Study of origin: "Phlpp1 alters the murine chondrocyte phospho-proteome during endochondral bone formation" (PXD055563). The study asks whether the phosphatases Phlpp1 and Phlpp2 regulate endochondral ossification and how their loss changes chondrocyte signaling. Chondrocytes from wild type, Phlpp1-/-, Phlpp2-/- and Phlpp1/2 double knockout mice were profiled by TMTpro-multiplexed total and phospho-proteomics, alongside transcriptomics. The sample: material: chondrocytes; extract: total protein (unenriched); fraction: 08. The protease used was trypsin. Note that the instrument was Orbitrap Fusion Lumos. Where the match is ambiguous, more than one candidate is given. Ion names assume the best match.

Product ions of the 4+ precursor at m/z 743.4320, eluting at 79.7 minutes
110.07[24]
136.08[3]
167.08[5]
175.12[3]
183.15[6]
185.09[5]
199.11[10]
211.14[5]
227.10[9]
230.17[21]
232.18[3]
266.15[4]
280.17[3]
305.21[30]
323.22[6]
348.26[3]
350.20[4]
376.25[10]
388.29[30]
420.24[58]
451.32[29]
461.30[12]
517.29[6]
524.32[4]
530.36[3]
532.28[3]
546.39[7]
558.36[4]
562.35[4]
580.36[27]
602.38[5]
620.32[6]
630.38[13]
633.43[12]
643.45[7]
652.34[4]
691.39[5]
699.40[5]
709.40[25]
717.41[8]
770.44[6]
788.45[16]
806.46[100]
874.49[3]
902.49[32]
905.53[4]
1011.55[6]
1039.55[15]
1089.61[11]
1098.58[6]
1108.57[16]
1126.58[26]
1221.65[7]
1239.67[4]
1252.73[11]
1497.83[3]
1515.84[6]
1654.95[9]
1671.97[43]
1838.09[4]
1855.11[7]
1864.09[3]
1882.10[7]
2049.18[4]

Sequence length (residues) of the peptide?
The peptide is 19 residues long.

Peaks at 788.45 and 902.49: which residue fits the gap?
Observed 114.04, residue mass 114.04, matched to asparagine (N).

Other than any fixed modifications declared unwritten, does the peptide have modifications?
Yes. What should be reported: a TMTpro tag on the N-terminus, a TMTpro tag on K10 and a TMTpro tag on K19.

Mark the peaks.
110.07 = immonium H, 167.08 = internal-PS-H2O, 183.15 = internal-PL-CO, 185.09 = internal-PS, 199.11 = internal-PE-CO, 211.14 = internal-PL, 227.10 = internal-PE, 305.21 = tag ion, 420.24 = b1, 451.32 = y1, 517.29 = b2, 530.36 = internal-K[TMTpro]P, 546.39 = internal-LK[TMTpro], 562.35 = y2-H2O, 580.36 = y2, 602.38 = a3, 620.32 = internal-PLSANH, 630.38 = b3, 633.43 = internal-SLK[TMTpro], 643.45 = internal-LK[TMTpro]P, 691.39 = y3-H2O, 699.40 = b4-H2O, 709.40 = y3, 717.41 = b4, 770.44 = b5-H2O, 788.45 = b5, 806.46 = y4, 874.49 = a6, 902.49 = b6, 905.53 = y5, 1011.55 = a7, 1039.55 = b7, 1089.61 = y7, 1098.58 = a8, 1108.57 = b8-H2O, 1126.58 = b8, 1221.65 = b9-H2O, 1239.67 = b9, 1654.95 = b10-NH3, 1671.97 = b10, 1864.09 = b12-H2O, 1882.10 = b12, 2049.18 = b14-NH3

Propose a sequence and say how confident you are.
1) [TMTpro]-DPLSANHSLK[TMTpro]PLPSVPEEK[TMTpro] (confidence 0.99)

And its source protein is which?
Serine/threonine-protein kinase PAK 2 (Pak2, Q8CIN4), residues 29 to 47.

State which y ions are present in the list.
y1, y2, y3, y4, y5 and y7.